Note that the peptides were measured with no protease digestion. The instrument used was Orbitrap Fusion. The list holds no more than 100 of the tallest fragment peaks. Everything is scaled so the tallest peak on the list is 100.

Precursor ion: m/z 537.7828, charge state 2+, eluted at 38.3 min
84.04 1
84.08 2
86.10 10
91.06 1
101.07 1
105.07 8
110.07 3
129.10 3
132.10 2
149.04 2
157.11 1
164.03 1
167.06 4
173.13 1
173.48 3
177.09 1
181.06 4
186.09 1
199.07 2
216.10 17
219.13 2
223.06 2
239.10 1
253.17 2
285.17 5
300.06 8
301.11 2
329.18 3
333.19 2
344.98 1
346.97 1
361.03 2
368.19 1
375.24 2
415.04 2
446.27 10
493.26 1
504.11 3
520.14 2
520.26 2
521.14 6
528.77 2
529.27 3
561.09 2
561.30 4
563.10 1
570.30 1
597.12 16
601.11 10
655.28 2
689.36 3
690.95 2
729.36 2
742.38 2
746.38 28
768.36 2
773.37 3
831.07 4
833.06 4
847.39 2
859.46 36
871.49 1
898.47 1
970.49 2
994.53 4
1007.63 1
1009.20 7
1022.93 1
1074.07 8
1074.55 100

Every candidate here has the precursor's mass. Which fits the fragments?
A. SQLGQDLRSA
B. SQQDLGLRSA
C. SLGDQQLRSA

Answer: A

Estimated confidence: confident, 99%
Ions assigned:
* 1074.55 = precursor
* 859.46 = y8
* 746.38 = y7
* 216.10 = b2
* 446.27 = y4
* 86.10 = Imm-L/I
* 561.30 = y5
* 529.27 = precursor-NH3^2
* 329.18 = b3
* 689.36 = y6
* 333.19 = y3
* 970.49 = y9-NH3
* 199.07 = b2-NH3
* 729.36 = y7-NH3
* 528.77 = precursor-H2O^2
* 742.38 = b7
* 301.11 = GQD internal
* 898.47 = b8
* 84.04 = Imm-Q-NH3
* 177.09 = y2
* 101.07 = Imm-Q
* 493.26 = b9^2
* 368.19 = b4-H2O